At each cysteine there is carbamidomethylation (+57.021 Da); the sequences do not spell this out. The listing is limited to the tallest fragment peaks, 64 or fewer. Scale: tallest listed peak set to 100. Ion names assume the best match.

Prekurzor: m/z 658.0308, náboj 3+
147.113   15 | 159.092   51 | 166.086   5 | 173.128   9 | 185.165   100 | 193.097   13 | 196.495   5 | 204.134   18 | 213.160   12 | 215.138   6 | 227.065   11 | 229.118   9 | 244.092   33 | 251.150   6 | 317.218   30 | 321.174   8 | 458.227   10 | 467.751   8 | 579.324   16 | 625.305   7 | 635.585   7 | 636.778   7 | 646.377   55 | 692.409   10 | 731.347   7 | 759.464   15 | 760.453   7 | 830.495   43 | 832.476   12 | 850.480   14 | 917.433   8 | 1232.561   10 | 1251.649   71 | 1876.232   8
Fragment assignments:
147.113 y1
204.134 y2
317.218 y3
646.377 y6
759.464 y7
830.495 y8
579.324 b5
692.409 b6
850.480 b8
Sequence: QSHLILTGYEALN(+0.98)TLLGK (prob. 0.95)
Molecular formula: C89H146N22O28
Precursor mass error: +1.5 ppm
Matched intensity: 33%
Cleavages seen: 9 of 17
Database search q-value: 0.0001
Source protein: Acetyl-CoA carboxylase (pod-2, H2L0M0)
Protein positions: 1709-1726
Observed mass: 1971.071 Da
Order not fixed by the main ion series: Q1-I5, T7-G8, Y9-E10, N13-L15

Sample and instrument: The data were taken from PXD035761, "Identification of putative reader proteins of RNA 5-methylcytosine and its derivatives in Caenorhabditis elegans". Source species: Caenorhabditis elegans. Sample conditions: material: whole worm lysate, RNA bait pulldown; time: gravid adult; medium: NGM plates with E. coli HB101. Peptides were generated by digestion with trypsin. Acquisition was done on Q Exactive. These are deconvoluted peaks, so an ion of higher charge, the precursor included, can appear at its 1+ m/z.